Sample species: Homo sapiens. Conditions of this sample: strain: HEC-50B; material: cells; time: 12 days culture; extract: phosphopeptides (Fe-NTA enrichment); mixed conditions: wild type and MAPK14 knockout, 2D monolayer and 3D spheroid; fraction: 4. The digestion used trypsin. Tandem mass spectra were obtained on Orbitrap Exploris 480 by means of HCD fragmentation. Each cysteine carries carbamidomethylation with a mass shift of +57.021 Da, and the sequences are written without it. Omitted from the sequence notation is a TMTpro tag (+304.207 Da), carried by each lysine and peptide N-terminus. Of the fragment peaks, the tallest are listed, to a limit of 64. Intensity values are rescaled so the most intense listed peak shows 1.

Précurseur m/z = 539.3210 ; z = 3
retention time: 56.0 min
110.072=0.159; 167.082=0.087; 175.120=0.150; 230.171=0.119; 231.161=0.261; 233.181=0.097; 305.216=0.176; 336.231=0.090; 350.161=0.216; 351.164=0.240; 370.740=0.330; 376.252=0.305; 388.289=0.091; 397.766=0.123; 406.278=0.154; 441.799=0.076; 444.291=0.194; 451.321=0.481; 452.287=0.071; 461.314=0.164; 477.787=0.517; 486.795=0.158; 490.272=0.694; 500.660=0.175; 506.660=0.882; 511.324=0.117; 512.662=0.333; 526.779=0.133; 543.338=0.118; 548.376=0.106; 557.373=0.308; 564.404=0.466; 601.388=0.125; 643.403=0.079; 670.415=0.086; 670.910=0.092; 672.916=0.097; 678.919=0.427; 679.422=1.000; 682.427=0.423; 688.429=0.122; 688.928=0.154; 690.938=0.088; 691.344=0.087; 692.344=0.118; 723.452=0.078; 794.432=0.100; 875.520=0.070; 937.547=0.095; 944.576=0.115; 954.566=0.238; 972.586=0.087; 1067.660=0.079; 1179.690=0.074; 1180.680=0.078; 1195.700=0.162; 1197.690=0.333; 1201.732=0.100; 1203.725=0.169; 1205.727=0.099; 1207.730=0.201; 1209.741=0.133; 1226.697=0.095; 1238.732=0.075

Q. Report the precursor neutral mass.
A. Result 1614.941 Da; calc: (m/z − 1.00728) × 3.

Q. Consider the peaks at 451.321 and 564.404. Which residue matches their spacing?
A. The spacing comes out at 113.083. That corresponds to leucine or isoleucine (L/I), residue mass 113.084.

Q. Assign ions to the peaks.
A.
* 451.321 = y(1) +K
* 564.404 = y(2) +L
* 679.422 = y(3) +D
* 461.314 = b(1) +R
* 231.161 = b(1)^2
* 336.231 = b(3)^2 +LP
* 526.779 = b(6)^2 +S[+79.9663]VD
* 944.576 = y(6)-H3PO4
* 557.373 = b(2)-NH3
* 370.740 = b(4)-H3PO4^2
* 954.566 = b(6)-H3PO4
* 477.787 = b(6)-H3PO4^2
* 1067.660 = b(7)-H3PO4
* 506.660 = precursor-H3PO4^3
* 305.216 = cleaved tag

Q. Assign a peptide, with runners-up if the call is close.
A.
#1 RLPS[+79.9663]VDLK	99%

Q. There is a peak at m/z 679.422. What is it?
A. At m/z 679.422: y(3), corresponding to the last 3 residues (DLK), charge 1+.

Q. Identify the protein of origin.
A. Sodium-dependent phosphate transporter 1 (SLC20A1, Q8WUM9), residues 332 to 339.

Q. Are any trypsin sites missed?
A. 1 (after R1).

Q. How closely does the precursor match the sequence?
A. Taking 539.3191 as the calculated m/z, the error equals +3.5 ppm.